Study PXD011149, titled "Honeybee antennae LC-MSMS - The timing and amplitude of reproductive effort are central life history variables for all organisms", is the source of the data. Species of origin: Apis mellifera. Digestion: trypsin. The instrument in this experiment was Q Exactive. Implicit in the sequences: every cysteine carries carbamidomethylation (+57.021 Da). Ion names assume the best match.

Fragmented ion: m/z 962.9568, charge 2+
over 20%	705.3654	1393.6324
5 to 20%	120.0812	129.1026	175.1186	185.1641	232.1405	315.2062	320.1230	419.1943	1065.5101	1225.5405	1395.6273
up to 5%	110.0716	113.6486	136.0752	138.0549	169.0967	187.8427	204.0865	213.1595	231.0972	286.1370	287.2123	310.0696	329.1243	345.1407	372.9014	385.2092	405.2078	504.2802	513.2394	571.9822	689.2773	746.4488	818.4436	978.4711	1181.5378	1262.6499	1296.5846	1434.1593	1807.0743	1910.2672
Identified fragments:
120.0812 → immonium F
136.0752 → immonium Y
169.0967 → PA internal
175.1186 → y(1)
185.1641 → a(2)
213.1595 → b(2)
232.1405 → y(2)
286.1370 → IDG internal
320.1230 → DGF internal
329.1243 → PAC internal
385.2092 → b(4)
689.2773 → PACSCL internal
705.3654 → y(6)
818.4436 → y(7)
978.4711 → y(8)
1065.5101 → y(9)
1225.5405 → y(10)
1296.5846 → y(11)
1393.6324 → y(12)
Leading candidate: VIDGFPACSCLPNYVGR - 0.99
Molecular formula: C84H129N23O25S2; Calculated monoisotopic mass: 1923.8971 Da; Error: +1.0 ppm; Matched intensity: 75%; Cleavages seen: 11 of 16; Source protein: Uncharacterized protein LOC551170 isoform X1 (LOC551170, A0A7M7KZT6); Taxon: Apis mellifera; Measured neutral mass: 1923.899 Da; Order not fixed by the main ion series: V1-I2, D3-G4, P12-V15